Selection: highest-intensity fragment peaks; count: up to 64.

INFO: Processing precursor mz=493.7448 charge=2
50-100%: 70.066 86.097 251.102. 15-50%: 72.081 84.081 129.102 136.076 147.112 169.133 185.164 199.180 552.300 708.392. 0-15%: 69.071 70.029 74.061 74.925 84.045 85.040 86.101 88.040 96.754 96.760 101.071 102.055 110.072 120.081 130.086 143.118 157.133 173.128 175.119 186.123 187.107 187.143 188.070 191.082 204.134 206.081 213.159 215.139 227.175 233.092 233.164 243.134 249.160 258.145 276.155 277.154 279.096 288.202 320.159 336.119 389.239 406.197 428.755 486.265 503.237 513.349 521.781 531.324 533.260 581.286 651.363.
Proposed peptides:
1. DYGVYLEK (confidence 0.99)
PTMs: none | Elemental formula: C46H67N9O15 | Calculated monoisotopic mass: 985.4757 Da | Mass error: -0.6 ppm | Cleavages seen: 6 of 7 | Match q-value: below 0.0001 | From protein: thioredoxin-dependent peroxiredoxin (TRIADDRAFT_37785, B3RX50) | Stretches of unproven order: D1-Y2
Labelled peaks:
- a2, 251.10
- immonium L/I, 86.10
- immonium Y, 136.08
- immonium V, 72.08
- y1-18, 129.10
- immonium K-17, 84.08
- y6, 708.39
- y1, 147.11
- y4, 552.30
- internal-YGV, 320.16
- y1-17, 130.09
- b2, 279.10
- y2, 276.16
- immonium E-18, 84.05
- y3, 389.24
- a1, 88.04
- b3, 336.12
- y2-18, 258.15
- immonium E, 102.06
- y5, 651.36
- internal-LE-28, 215.14
- internal-YL-28, 249.16
- internal-YLE, 406.20
- internal-YL, 277.15
- internal-LE, 243.13

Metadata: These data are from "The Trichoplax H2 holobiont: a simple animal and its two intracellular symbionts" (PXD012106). Sample origin: Trichoplax sp. H2. Experimental condition: material: whole animals. The sample was digested using trypsin. Precursors were fragmented using HCD; instrument: Q Exactive.